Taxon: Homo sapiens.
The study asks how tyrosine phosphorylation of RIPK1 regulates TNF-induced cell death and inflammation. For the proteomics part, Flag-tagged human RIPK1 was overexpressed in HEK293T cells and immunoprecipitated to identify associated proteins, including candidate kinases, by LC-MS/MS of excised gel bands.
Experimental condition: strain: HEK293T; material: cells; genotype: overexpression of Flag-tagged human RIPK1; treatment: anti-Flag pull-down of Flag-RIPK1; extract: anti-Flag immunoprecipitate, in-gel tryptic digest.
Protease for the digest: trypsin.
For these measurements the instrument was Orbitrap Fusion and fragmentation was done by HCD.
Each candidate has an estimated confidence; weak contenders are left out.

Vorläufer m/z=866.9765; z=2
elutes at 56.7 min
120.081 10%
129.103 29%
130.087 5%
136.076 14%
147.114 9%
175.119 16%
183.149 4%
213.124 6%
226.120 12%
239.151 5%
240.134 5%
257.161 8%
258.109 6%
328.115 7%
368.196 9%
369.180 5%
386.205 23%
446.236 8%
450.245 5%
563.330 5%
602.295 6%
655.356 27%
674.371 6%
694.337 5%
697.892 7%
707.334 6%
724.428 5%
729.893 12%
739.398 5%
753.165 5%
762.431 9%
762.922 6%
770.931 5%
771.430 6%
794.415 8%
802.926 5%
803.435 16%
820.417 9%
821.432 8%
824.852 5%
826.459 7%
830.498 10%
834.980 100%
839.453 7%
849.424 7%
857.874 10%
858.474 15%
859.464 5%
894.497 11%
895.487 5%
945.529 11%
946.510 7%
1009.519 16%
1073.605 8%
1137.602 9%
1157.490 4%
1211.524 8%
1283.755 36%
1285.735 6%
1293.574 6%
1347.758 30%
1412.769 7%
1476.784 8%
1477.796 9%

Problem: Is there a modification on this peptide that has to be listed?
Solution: Yes. Modification list: oxidation on M10.

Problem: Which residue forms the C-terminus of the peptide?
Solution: That is arginine (R).

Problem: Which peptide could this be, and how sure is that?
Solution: KQEPIKDALM[+15.9949]LFQR 0.99

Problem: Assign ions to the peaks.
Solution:
m/z 834.980: prec-CH4SO^2
m/z 1347.758: y11
m/z 386.205: b3
m/z 175.119: y1
m/z 1009.519: y8
m/z 858.474: prec-NH3^2
m/z 729.893: y12-H2O^2
m/z 894.497: y7
m/z 120.081: immonium F
m/z 1477.796: y12 13C
m/z 368.196: b3-H2O
m/z 1137.602: y9
m/z 1476.784: y12
m/z 1073.605: y9-CH4SO
m/z 257.161: b2
m/z 794.415: y13-NH3^2
m/z 839.453: b7
m/z 1412.769: b12-H2O
m/z 674.371: y11^2
m/z 771.430: y13-CH4SO^2 13C
m/z 563.330: y4
m/z 802.926: y13^2
m/z 240.134: b2-NH3
m/z 724.428: b6
m/z 450.245: y3
m/z 369.180: b3-NH3
m/z 770.931: y13-CH4SO^2
m/z 239.151: b2-H2O